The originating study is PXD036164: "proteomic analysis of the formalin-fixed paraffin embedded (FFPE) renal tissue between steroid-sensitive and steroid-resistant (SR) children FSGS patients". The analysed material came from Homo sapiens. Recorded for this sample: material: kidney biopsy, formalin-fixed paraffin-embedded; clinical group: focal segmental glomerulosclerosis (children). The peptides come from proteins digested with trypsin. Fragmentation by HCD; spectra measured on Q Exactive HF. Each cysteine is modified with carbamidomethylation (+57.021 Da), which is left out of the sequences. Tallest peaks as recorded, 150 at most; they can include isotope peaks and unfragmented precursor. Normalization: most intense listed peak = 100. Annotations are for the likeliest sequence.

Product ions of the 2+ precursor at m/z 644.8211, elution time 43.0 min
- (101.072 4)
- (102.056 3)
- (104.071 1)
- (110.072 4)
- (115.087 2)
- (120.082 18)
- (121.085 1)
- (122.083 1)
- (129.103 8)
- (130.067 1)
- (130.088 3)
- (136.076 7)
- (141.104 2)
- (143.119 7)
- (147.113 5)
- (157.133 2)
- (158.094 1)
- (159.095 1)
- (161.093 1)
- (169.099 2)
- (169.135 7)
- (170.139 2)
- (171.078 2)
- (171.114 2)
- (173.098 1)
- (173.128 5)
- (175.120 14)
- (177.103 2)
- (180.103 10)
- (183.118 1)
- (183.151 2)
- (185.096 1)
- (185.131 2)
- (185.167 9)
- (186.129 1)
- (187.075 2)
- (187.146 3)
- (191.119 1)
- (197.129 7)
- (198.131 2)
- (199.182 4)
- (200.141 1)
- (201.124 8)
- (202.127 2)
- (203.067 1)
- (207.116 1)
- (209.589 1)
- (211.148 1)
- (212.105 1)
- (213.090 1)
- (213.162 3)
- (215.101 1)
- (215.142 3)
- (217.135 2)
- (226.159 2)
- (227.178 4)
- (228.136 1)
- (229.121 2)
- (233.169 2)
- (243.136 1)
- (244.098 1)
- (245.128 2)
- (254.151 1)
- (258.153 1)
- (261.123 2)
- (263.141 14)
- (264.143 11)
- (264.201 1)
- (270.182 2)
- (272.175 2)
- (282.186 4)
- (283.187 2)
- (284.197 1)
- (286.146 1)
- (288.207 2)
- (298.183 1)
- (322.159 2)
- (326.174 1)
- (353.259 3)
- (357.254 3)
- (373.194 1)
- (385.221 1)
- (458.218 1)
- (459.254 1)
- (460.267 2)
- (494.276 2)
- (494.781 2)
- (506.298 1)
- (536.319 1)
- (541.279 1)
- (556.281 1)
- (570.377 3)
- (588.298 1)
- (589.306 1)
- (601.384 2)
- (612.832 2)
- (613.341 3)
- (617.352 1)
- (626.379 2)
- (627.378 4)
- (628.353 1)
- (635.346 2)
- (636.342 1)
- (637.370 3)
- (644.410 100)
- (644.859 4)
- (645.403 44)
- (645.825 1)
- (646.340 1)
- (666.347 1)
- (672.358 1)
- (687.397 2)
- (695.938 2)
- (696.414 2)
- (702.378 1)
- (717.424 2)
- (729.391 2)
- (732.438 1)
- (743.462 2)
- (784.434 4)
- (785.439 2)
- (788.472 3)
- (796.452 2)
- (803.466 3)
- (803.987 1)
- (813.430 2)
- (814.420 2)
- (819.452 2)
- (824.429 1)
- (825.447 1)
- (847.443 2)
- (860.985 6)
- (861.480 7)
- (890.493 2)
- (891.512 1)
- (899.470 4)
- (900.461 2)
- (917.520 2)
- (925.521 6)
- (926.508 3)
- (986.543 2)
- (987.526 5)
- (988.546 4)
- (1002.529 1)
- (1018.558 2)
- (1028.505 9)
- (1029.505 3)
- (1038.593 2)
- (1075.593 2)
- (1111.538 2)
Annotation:
  102.056 E immonium
  120.082 F immonium
  121.085 F immonium M+1
  158.094 y1-NH3
  175.120 y1
  197.129 b2-CH4SO
  198.131 b2-CH4SO M+1
  261.123 b2
  288.207 y2
  326.174 b3-CH4SO
  536.319 y4
  637.370 y5
  784.434 y6
  785.439 y6 M+1
  899.470 y7
  1028.505 y8
  1029.505 y8 M+1
  1111.538 y9-CH4SO
Sequence: IM[Oxidation]EDFTTFLR - almost certain
Elemental formula: C58H89N13O18S
Bonds covered: 7 of 9
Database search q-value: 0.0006
Protein match: Probable ATP-dependent RNA helicase DDX60 (DDX60, Q8IY21)
Position in protein: 1532-1541
Precursor neutral mass: 1287.628 Da
Residues whose order the peaks leave open: I1-M2, T7-F8